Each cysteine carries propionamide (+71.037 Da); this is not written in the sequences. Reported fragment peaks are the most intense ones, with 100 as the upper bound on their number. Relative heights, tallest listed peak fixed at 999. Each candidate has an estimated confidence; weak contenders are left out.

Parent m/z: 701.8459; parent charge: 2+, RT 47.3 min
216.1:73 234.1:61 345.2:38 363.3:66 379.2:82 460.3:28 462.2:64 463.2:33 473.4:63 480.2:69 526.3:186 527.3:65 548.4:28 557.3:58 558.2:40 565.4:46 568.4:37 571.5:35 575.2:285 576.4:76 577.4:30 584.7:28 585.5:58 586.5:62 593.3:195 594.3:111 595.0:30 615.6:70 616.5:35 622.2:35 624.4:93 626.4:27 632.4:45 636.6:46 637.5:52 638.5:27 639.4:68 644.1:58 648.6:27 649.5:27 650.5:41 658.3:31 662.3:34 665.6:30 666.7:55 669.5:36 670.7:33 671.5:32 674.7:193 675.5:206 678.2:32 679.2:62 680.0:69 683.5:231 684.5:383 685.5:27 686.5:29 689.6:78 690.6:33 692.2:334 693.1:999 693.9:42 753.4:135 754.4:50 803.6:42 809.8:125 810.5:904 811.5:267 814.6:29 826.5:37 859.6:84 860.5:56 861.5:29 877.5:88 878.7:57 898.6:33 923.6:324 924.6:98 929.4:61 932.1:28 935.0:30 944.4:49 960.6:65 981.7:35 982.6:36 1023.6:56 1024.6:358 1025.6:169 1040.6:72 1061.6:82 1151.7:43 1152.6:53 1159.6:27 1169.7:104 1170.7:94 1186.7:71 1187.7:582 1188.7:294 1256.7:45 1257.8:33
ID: SQYTLGNIYESK, 99%
Theoretical neutral mass: 1401.6776 Da | Share of listed intensity explained: 60% | Source protein: Multiprotein-complex assembly TPR repeat-containing protein (CD630_21230, Q185R2) | Residues: 52-63 | Protein's organism: Clostridioides difficile | Stretches of unproven order: S1-Q2
Peak annotations:
* 234.1 = y2+
* 363.3 = y3+
* 526.3 = y4+
* 639.4 = y5+
* 753.4 = y6+
* 810.5 = y7+
* 923.6 = y8+
* 1024.6 = y9+
* 1187.7 = y10+
* 216.1 = b2+
* 379.2 = b3+
* 480.2 = b4+
* 593.3 = b5+
* 650.5 = b6+
* 877.5 = b8+
* 1040.6 = b9+
* 1256.7 = b11+
* 345.2 = y3-H2O+
* 462.2 = b4-H2O+
* 575.2 = b5-H2O+
* 632.4 = b6-H2O+
* 859.6 = b8-H2O+
* 1151.7 = b10-H2O+
* 1152.6 = b10-NH3+
* 565.4 = a5+
* 1169.7 = b10+ or y10-H2O+
* 693.1 = p-H2O++
* 527.3 = y4+ 13C
* 754.4 = y6+ 13C
* 811.5 = y7+ 13C
* 878.7 = b8+ 13C
* 924.6 = y8+ 13C
* 1025.6 = y9+ 13C
* 1188.7 = y10+ 13C
* 1257.8 = b11+ 13C

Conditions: Origin (species): Clostridioides difficile 630. The sample: strain: 630Δerm; material: cells; extract: cytosolic protein fraction; medium: brain heart infusion (BHI) complex medium; time: late exponential phase; internal standard: 15N-labelled cells grown on 15N-CDCM. Protease: trypsin. MS/MS on LTQ Orbitrap Velos, fragmentation by CID. Fragment masses are of low resolution, good to about 0.5 m/z.